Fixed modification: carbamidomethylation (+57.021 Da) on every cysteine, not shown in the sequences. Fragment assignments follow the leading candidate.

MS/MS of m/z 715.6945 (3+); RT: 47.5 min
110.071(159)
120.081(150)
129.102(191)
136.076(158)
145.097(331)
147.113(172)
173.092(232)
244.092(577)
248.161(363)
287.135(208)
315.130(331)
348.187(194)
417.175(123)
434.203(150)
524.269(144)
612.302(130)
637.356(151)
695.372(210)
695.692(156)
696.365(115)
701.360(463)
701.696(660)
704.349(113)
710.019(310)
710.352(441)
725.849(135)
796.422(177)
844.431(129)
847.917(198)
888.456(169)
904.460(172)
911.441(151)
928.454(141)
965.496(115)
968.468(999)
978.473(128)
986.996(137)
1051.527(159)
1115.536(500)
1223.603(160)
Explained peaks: 147.113 is y1, 248.161 is y2, 524.269 is y4, 637.356 is y5, 888.456 is y7, 1051.527 is y8, 1223.603 is y10, 612.302 is y10(2+), 844.431 is y14(2+), 986.996 is y16(2+), 173.092 is b2, 287.135 is b3, 129.102 is y1-H2O, 904.460 is b8-H2O, 145.097 is a2, 710.019 is parent-NH3(3+), 110.071 is imm. H, 120.081 is imm. F, 136.076 is imm. Y, 710.352 is parent-NH3(3+) iso1
ID: TANK(carb)DHLVTAYNHLFETK
Assignment confidence: fairly high
PTMs: carbamylation on K4
Elemental formula: C95H145N27O30
Monoisotopic mass: 2144.0651 Da
Matched intensity: 42%
Neutral mass: 2144.062 Da
Order taken from the database: T1-A2, D5-V8, T9-A10, N12-H13, F15-E16

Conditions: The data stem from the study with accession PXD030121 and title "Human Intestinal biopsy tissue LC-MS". The sample originates from Homo sapiens. The sample: material: colon biopsy tissue; clinical group: severe ulcerative colitis; treatment: none (no infliximab history). enzyme=trypsin. Precursors were fragmented using HCD; instrument: Orbitrap Exploris 480.